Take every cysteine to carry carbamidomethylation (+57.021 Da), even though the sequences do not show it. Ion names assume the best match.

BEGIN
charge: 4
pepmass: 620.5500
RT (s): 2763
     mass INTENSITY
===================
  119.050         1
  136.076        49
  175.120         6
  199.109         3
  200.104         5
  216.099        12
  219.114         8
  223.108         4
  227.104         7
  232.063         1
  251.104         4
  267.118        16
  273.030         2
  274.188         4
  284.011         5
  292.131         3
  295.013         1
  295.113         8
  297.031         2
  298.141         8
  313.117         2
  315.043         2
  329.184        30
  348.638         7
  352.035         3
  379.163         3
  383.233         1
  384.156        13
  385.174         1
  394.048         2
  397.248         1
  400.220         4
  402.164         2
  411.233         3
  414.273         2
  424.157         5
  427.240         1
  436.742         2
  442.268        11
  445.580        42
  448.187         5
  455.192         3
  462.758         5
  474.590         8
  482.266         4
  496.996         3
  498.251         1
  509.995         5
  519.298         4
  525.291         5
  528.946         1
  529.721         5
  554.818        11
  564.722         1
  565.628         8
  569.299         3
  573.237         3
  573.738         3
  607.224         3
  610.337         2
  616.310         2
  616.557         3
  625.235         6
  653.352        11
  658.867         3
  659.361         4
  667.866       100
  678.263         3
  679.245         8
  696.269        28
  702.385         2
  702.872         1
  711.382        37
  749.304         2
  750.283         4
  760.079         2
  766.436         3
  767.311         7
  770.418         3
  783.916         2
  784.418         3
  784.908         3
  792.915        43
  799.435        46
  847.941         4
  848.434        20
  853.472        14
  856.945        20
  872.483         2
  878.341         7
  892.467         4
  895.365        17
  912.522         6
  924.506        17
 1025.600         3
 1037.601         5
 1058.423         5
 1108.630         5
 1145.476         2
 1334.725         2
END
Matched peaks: immonium Y (136.076) | y1 (175.120) | int PE-CO (199.109) | int AQ (200.104) | int YS-CO (223.108) | int PE (227.104) | int YS (251.104) | a2 (267.118) | y2 (274.188) | int QY (292.131) | b2 (295.113) | int PEA (298.141) | int SIQ (329.184) | int QYS (379.163) | int SPEA (385.174) | int ASIQ (400.220) | int ESNA (402.164) | b3 (424.157) | y7++ (427.240) | y12+++ (445.580) | y8++ (462.758) | y13+++ (474.590) | int PEALA (482.266) | y9++ (519.298) | y4 (525.291) | y14+++ (528.946) | y10++ (554.818) | int PEALAS (569.299) | b5-H2O (607.224) | y11-H2O++ (610.337) | b5 (625.235) | y5 (653.352) | y12-H2O++ (658.867) | y12-NH3++ (659.361) | y12++ (667.866) | b6-H2O (678.263) | b6-NH3 (679.245) | b6 (696.269) | y13-H2O++ (702.385) | y13-NH3++ (702.872) | y13++ (711.382) | b7-H2O (749.304) | b7-NH3 (750.283) | y6 (766.436) | b7 (767.311) | y14-H2O++ (783.916) | y14-H2O++ isotope (784.418) | y14++ (792.915) | y15-H2O++ (847.941) | y15-NH3++ (848.434) | y7 (853.472) | y15++ (856.945) | b8-NH3 (878.341) | y16++ (892.467) | b8 (895.365) | y8 (924.506) | y9 (1037.601) | b9 (1058.423) | y10 (1108.630) | b10 (1145.476) | y12 (1334.725)
Best match: YMESNAAQYSPEALASIQNHVR, probability 99%
Mods: none
Elemental formula: C106H163N31O36S
Precursor mass error: +4.5 ppm
Intensity explained: 77%
Bond coverage: 17 of 21
Stretches of unproven order: Y1-M2, S4-N5, P11-E12, N19-H20

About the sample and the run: Sampled organism(s): Homo sapiens. Proteins were subjected to digestion with trypsin. Fragmented by HCD.